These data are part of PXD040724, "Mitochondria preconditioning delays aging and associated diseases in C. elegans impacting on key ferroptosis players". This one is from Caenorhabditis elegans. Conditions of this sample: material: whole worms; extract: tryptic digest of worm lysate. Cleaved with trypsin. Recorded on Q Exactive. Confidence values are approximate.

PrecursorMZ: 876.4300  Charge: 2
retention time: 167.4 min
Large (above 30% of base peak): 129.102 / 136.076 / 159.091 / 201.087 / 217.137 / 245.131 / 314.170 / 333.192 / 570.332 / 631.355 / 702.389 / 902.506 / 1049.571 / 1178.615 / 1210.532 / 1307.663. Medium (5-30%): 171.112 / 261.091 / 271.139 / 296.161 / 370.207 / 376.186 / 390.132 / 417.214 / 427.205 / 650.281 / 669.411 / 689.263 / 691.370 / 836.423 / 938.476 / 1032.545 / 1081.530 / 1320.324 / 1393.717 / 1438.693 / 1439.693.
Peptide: EALMEEFSIAAQVWK
Estimated probability: 90%
PTMs: none; Calculated monoisotopic mass: 1750.8600 Da; Mass error: -8.3 ppm; Share of listed intensity explained: 73%; Bonds covered: 9 of 14; Protein's organism: Caenorhabditis elegans; Residues whose order the peaks leave open: E1-A2, S8-I9, A11-V13, W14-K15
Fragment assignments:
129.102	y1-18
159.091	imm(W)
201.087	b2
217.137	int LM-28
245.131	int LM
261.091	int ME
271.139	int AAQ
296.161	b3-18
314.170	b3
333.192	y2
370.207	int AAQV
390.132	int MEE
427.205	b4-18
631.355	y5
702.389	y6
902.506	y8
1032.545	y9-17
1049.571	y9
1178.615	y10
1307.663	y11
1438.693	y12
1439.693	y12 13C